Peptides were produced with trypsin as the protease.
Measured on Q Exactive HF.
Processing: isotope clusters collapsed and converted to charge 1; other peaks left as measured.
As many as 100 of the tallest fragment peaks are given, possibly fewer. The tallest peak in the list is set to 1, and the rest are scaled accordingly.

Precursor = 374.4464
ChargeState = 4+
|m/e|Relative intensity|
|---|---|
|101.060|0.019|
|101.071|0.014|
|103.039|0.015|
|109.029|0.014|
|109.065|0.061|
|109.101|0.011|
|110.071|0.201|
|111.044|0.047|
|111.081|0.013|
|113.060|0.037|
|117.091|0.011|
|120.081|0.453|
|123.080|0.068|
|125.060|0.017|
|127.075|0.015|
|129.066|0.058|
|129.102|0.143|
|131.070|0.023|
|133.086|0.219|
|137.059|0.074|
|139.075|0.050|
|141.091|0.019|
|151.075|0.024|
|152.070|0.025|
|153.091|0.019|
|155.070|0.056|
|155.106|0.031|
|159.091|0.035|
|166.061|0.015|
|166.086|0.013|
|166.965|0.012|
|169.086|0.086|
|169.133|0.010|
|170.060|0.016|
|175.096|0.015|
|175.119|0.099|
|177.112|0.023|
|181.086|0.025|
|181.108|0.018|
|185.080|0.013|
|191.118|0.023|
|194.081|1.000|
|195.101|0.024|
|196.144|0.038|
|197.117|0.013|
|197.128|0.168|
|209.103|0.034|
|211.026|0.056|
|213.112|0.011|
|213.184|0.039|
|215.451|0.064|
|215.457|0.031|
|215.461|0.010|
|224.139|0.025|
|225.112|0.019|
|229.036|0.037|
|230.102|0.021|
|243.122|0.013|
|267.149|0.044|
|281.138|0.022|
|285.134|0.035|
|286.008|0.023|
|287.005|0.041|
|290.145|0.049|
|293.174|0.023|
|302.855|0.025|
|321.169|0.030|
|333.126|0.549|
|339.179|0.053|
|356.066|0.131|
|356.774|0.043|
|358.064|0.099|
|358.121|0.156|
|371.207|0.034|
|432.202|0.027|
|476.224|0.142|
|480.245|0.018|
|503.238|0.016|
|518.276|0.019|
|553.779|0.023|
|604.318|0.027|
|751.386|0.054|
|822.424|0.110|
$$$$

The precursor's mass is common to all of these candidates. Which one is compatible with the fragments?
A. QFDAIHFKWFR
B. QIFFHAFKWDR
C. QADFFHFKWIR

The answer is B. Ion matches (b and y): 1 for A, 8 for B and 1 for C.

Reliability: 0.99
Interpreted peaks: y1 = 175.119, y2 = 290.145, y3 = 476.224, y4 = 604.318, y5 = 751.386, y6 = 822.424, y7++ = 480.245, y8++ = 553.779, y3-NH3++ = 230.102, b2-H2O = 224.139, b3-H2O = 371.207, b4-H2O = 518.276, a1 = 101.071, internal FFH = 432.202, internal FFHA = 503.238, Imm-H = 110.071, Imm-F = 120.081, Imm-W = 159.091